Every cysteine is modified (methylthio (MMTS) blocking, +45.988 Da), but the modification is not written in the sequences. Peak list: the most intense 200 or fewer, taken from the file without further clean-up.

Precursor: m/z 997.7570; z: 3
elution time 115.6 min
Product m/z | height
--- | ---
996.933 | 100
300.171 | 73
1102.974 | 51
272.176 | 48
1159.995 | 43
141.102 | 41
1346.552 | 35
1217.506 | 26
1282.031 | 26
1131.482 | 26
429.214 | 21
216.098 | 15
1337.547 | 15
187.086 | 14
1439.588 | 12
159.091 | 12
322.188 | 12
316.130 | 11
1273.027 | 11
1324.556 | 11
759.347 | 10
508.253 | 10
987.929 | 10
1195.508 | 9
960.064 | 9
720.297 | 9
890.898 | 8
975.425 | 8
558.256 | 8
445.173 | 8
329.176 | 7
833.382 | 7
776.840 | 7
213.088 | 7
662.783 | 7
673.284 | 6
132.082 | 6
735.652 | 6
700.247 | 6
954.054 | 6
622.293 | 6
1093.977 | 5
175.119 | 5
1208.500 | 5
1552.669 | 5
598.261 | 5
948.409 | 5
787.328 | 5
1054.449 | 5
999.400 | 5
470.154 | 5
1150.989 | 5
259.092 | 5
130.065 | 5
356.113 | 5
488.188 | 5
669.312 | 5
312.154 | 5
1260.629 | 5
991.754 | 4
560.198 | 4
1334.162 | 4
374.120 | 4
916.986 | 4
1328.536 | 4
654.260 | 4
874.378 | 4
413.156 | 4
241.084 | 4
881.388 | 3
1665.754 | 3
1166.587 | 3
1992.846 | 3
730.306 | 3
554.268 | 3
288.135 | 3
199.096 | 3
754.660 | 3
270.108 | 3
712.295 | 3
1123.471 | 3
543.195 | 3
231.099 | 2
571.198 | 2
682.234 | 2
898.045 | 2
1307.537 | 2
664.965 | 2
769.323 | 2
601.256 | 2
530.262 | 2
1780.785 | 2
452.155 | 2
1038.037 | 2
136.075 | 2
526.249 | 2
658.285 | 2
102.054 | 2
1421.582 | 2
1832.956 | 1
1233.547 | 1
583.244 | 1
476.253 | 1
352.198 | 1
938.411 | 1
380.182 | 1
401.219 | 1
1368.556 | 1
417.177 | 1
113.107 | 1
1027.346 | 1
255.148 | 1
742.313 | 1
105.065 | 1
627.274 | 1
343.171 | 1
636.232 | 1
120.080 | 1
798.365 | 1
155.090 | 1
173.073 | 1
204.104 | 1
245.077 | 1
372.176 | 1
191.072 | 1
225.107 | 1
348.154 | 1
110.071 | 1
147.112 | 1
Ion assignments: 300.171: b2 | 1102.974: y19(2+) | 272.176: a2 | 1159.995: y21(2+) | 1346.552: y24(2+) | 1217.506: y22(2+) | 1282.031: y23(2+) | 1131.482: y20(2+) | 429.214: b3 | 1337.547: y24-H2O(2+) | 1439.588: b13 | 159.091: immonium W | 322.188: y2 | 316.130: int WE | 1273.027: y23-H2O(2+) | 1324.556: y11 | 759.347: y6 | 508.253: y4 | 987.929: y17-H2O(2+) | 1195.508: y10 | 960.064: y25(3+) | 720.297: y12(2+) | 890.898: y15(2+) | 975.425: y8 | 558.256: b4 | 445.173: int WEE | 833.382: y14(2+) | 776.840: y13(2+) | 213.088: int PD | 662.783: y11(2+) | 673.284: b5 | 622.293: y5 | 1093.977: y19-H2O(2+) | 175.119: y1 | 1208.500: y22-H2O(2+) | 1552.669: b14 | 598.261: y10(2+) | 948.409: y16(2+) | 787.328: b7 | 1054.449: y18(2+) | 999.400: b9 | 1150.989: y21-H2O(2+) | 259.092: int EE | 669.312: int PDDLLD | 991.754: precursor-H2O(3+) | 560.198: int WEED | 374.120: int EED | 874.378: y7 | 241.084: int EE-H2O | 1665.754: y14 | 1992.846: y17 | 730.306: b6 | 288.135: int WE-CO | 270.108: int GPD | 712.295: b6-H2O | 231.099: int EE-CO | 1307.537: y11-NH3 | 769.323: b7-H2O | 530.262: a4 | 1780.785: y15 | 136.075: immonium Y | 102.054: immonium E | 1421.582: b13-H2O | 380.182: y6(2+) | 401.219: a3 | 120.080: immonium F | 245.077: int ED | 110.071: immonium H
Top hit: LWEEDGGPDPDDLLDQ[Deamidated]GYTDHNGEFR (very high, 99%)
Mass error: +0.4 ppm | Share of listed intensity explained: 69% | Bonds covered: 23 of 25 | Source protein: Transthyretin-like family protein (HPBE_LOCUS14156, A0A183FZH2) | Residues: 41-66 | Protein's organism: Heligmosomoides polygyrus | Measured neutral mass: 2990.249 Da | Order not fixed by the main ion series: G17-Y18, G23-E24

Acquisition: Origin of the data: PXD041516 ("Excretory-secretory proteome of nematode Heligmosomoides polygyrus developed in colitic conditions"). The sample was taken from Heligmosomoides polygyrus bakeri. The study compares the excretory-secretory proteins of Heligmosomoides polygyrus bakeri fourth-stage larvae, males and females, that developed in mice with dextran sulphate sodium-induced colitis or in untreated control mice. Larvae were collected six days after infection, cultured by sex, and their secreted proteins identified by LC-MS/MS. Sample details: material: excretory-secretory products; time: L4 stage (6 days post infection). Proteolysis: trypsin. MS instrument: LTQ Orbitrap Elite.